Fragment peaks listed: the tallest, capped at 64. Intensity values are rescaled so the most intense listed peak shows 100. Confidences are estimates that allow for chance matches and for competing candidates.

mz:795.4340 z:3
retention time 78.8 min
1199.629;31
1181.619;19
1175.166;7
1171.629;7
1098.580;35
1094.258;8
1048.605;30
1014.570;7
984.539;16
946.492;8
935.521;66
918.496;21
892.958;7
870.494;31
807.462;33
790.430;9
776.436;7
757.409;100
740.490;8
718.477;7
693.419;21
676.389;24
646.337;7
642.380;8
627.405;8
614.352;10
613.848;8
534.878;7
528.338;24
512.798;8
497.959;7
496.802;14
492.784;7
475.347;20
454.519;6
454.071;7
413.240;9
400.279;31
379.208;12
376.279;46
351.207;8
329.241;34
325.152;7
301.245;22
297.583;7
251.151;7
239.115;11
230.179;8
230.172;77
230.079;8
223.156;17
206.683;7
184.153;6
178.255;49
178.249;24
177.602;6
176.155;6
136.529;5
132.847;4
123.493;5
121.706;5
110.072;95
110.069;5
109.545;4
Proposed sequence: [TMT6plex]-VAQNDINNTHIQNW[Dioxidation]VK[TMT6plex], probability 90%
PTMs: a TMT 6/10/11-plex tag on the N-terminus, dioxidation on W14 and a TMT 6/10/11-plex tag on K16 | Molecular formula: C98[13C]8H168N28[15N]2O32 | Precursor mass error: +6.4 ppm | Bonds covered: 15 of 15 | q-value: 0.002 | Protein match: DUF1836 domain-containing protein (Dhaf_2901, B8FYK1) | Position in protein: 41-56 | Taxon: Desulfitobacterium hafniense | Precursor neutral mass: 2383.280 Da | Order not shown by the fragments: none
Ion assignments:
* 376.279 = y1
* 475.347 = y2
* 693.419 = y3
* 807.462 = y4
* 935.521 = y5
* 1048.605 = y6
* 329.241 = b1
* 400.279 = b2
* 528.338 = b3
* 642.380 = b4
* 757.409 = b5
* 870.494 = b6
* 984.539 = b7
* 1098.580 = b8
* 1199.629 = b9
* 676.389 = y3-17
* 790.430 = y4-17
* 918.496 = y5-17
* 1181.619 = b9-18
* 301.245 = a1
* 1171.629 = a9
* 223.156 = HI-28 internal
* 230.079 = ND internal
* 239.115 = TH internal
* 251.151 = HI internal
* 110.072 = H immonium
* 230.172 = whole tag

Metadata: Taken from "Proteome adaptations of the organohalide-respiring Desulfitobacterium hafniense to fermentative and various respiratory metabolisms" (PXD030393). Biological source: Desulfitobacterium hafniense DCB-2. Recorded for this sample: strain: DCB-2; material: cells; extract: OFF-Gel peptide fraction; fraction: 09. The enzyme used for digestion was trypsin. Which instrument and fragmentation? Orbitrap Fusion Lumos and HCD.